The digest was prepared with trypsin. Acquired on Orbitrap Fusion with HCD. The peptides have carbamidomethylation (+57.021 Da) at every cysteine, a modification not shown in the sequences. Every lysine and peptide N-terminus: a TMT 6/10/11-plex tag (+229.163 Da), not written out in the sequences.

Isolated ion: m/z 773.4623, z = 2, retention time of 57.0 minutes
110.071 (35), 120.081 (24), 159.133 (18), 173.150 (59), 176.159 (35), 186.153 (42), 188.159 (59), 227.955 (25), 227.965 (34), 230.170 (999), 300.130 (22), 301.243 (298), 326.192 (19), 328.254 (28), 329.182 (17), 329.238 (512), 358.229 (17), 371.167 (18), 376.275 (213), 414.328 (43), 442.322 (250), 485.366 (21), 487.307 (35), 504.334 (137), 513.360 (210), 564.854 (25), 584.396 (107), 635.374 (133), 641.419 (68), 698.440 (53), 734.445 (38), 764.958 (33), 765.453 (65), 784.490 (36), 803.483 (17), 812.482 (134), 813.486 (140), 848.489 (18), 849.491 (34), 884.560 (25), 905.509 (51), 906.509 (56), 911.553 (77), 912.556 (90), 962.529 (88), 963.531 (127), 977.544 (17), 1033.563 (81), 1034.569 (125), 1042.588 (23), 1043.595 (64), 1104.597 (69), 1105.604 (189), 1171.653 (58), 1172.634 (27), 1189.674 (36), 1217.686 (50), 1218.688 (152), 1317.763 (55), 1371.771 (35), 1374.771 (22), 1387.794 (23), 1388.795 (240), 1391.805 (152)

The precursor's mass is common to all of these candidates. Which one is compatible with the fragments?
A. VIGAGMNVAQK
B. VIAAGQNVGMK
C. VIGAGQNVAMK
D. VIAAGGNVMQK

Best fit: D
Series b and y, matched ions: 7 for A, 11 for B, 5 for C and 19 for D.

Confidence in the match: high
Explained peaks: {"cleaved tag": 230.170, "b1": 329.238, "a1": 301.243, "b2": 442.322, "y1": 376.275, "b3": 513.360, "b7 isotope": 813.486, "y2": 504.334, "b7": 812.482, "y3": 635.374, "b4": 584.396, "y7": 962.529, "y8": 1033.563, "b8": 911.553, "y9": 1104.597, "b5": 641.419, "y6 isotope": 906.509, "b6": 698.440, "y6": 905.509, "y10": 1217.686, "a2": 414.328, "y4": 734.445, "a7": 784.490, "y2-NH3": 487.307, "b9": 1042.588, "int(AGGN)": 300.130, "a3": 485.366, "y5": 848.489}